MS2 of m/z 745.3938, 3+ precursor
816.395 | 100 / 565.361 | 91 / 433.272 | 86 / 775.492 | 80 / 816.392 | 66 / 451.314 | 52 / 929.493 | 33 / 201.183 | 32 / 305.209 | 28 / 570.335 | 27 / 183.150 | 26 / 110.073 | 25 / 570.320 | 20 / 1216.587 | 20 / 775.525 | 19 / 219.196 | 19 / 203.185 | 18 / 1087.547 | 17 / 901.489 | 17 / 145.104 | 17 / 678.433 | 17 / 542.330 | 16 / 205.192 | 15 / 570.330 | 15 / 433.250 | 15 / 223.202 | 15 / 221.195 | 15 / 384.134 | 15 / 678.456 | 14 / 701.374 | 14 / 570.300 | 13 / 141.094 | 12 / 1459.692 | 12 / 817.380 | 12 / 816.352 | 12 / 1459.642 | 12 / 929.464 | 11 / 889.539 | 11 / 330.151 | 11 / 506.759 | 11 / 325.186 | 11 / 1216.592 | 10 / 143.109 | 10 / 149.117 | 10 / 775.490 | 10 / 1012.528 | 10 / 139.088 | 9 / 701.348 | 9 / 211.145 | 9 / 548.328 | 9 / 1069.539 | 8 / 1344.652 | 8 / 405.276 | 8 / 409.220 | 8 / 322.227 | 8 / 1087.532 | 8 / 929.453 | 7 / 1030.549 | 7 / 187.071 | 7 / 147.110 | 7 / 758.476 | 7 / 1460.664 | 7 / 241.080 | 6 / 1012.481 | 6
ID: (itraq8)-QHMDITGEENPLNK(itraq8) [0.99]
Chemical formula: C81[13C]14H156N26[15N]2O31S | Explained intensity: 57% | Bond coverage: 13 of 13 | Protein: Peptidase M1 leukotriene A4 hydrolase/aminopeptidase C-terminal domain-containing protein (RNPEP, A0ABI7YND1) | Residues: 381-394 | Order taken from the database: none
Ion assignments:
816.395 → b4
565.361 → y2
433.272 → b1
775.492 → y4
451.314 → y1
929.493 → b5
183.150 → internal PL-28
110.073 → immonium H
1087.547 → b7
901.489 → a5
542.330 → a2
570.330 → b2
384.134 → internal HMD
678.456 → y3
701.374 → b3
1459.692 → b10
889.539 → y5
506.759 → b6-18^2
325.186 → internal NPL
1216.592 → b8
1012.528 → b6-18
211.145 → internal PL
548.328 → y2-17
1069.539 → b7-18
405.276 → a1
1030.549 → b6
187.071 → internal GE
758.476 → y4-17

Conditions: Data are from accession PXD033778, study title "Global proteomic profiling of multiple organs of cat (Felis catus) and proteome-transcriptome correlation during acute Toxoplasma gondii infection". Biological source: Felis catus. The sample: time: 7 days post-infection. The proteins had been digested by trypsin. The instrument used was TripleTOF 5600.